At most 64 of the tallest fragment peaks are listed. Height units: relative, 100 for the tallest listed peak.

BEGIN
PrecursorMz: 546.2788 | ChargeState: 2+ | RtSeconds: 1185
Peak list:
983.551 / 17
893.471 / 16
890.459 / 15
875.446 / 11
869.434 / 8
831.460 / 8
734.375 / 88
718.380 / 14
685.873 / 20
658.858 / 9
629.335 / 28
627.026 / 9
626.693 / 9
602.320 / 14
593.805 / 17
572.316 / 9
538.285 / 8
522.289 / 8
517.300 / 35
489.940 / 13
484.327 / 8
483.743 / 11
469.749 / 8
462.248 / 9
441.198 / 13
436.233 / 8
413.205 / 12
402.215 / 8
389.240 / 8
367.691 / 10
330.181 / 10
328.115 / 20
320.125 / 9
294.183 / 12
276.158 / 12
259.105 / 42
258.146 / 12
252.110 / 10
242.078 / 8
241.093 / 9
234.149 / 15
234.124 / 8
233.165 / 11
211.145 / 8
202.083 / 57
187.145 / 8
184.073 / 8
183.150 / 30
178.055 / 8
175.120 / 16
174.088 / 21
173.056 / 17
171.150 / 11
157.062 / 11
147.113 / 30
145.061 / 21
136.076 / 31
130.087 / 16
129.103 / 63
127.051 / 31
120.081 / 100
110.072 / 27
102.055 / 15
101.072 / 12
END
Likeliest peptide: NSGVPDDIFK
Confidence: 90%
Mods: none; Calculated monoisotopic mass: 1090.5295 Da; Precursor mass error: +12.4 ppm; Share of listed intensity explained: 44%; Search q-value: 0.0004; Protein match: Protein flightless-1 homolog (Flii, Q9JJ28); Species: Mus musculus; Measured neutral mass: 1090.543 Da
Annotated peaks: 147.113 y1 +K, 294.183 y2 +F, 522.289 y4 +DI, 734.375 y6 +PD, 367.691 y6²⁺, 890.459 y8 +GV, 202.083 b2 +NS, 259.105 b3 +G, 129.103 y1-H2O, 130.087 y1-NH3, 184.073 b2-H2O, 241.093 b3-H2O, 242.078 b3-NH3, 174.088 a2, 328.115 PDD internal, 441.198 PDDI internal, 120.081 imm. F

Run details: The sample material stems from Mus musculus. C2C12 cells treated with 50 mM lactate; lysates immunoprecipitated with anti-lactyl antibody; LC-MS/MS on Orbitrap Exploris 480. Conditions of this sample: strain: C2C12; material: cells; treatment: lactate; dose: 50 mM; extract: anti-lactyl-lysine immunoprecipitation. The protease used was trypsin. Mass spectrometer Orbitrap Exploris 480, fragmentation HCD.